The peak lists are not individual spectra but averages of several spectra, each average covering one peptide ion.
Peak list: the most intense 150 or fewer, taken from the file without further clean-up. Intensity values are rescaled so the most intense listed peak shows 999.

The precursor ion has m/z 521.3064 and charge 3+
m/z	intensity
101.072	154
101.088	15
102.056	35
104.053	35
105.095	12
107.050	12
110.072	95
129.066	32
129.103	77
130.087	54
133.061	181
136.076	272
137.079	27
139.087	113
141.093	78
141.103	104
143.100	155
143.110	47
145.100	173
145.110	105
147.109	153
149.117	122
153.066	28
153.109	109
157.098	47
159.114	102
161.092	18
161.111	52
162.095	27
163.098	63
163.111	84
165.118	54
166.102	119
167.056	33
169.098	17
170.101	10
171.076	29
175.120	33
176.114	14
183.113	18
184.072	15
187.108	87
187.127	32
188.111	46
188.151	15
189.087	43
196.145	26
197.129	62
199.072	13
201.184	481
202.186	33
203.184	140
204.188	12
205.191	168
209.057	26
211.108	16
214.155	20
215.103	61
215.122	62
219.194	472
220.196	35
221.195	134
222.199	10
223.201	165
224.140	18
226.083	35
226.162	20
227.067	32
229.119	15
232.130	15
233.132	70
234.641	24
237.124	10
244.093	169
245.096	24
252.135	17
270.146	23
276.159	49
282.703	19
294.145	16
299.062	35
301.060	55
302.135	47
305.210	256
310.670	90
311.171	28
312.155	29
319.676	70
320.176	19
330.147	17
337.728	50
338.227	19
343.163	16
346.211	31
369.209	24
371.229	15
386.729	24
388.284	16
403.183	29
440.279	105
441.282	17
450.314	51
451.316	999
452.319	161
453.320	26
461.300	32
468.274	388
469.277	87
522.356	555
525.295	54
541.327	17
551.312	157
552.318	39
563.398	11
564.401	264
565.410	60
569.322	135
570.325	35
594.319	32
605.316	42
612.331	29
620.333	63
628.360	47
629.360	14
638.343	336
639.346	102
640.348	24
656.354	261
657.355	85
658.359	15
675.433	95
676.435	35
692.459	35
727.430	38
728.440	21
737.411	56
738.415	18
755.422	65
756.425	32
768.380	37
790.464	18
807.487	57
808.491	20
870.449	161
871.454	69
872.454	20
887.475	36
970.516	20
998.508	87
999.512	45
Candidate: (+304.21)-YTSVDQLK(+304.21) [0.99]
Modified residues: an iTRAQ 8-plex tag on the N-terminus and an iTRAQ 8-plex tag on K8; Molecular formula: C56[13C]14H116N16[15N]2O21; Monoisotopic mass: 1560.8973 Da; Protein match: Putative ABC transporter arginine-binding protein 2 (artI, P30859); Location: 118-125; Residues the ladder does not order: none
Annotation: 101.072 = imm(Q) | 136.076 = imm(Y) | 137.079 = imm(Y) isotope | 226.162 = y1++ | 282.703 = y2++ | 302.135 = internal SVD | 305.210 = tag ion | 343.163 = internal VDQ | 403.183 = internal TSVD | 440.279 = a1 | 441.282 = a1 isotope | 451.316 = y1 | 452.319 = y1 isotope | 453.320 = y1 2nd isotope | 468.274 = b1 | 469.277 = b1 isotope | 541.327 = a2 | 551.312 = b2-H2O | 552.318 = b2-H2O isotope | 564.401 = y2 | 565.410 = y2 isotope | 569.322 = b2 | 570.325 = b2 isotope | 628.360 = a3 | 629.360 = a3 isotope | 638.343 = b3-H2O | 639.346 = b3-H2O isotope | 640.348 = b3-H2O 2nd isotope | 656.354 = b3 | 657.355 = b3 isotope | 658.359 = b3 2nd isotope | 675.433 = y3-NH3 | 676.435 = y3-NH3 isotope | 692.459 = y3 | 727.430 = a4 | 728.440 = a4 isotope | 737.411 = b4-H2O | 738.415 = b4-H2O isotope | 755.422 = b4 | 756.425 = b4 isotope | 790.464 = y4-NH3 | 807.487 = y4 | 808.491 = y4 isotope | 870.449 = b5 | 871.454 = b5 isotope | 872.454 = b5 2nd isotope | 970.516 = a6 | 998.508 = b6 | 999.512 = b6 isotope

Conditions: Species of origin: Escherichia coli. Note that fragmentation was by HCD.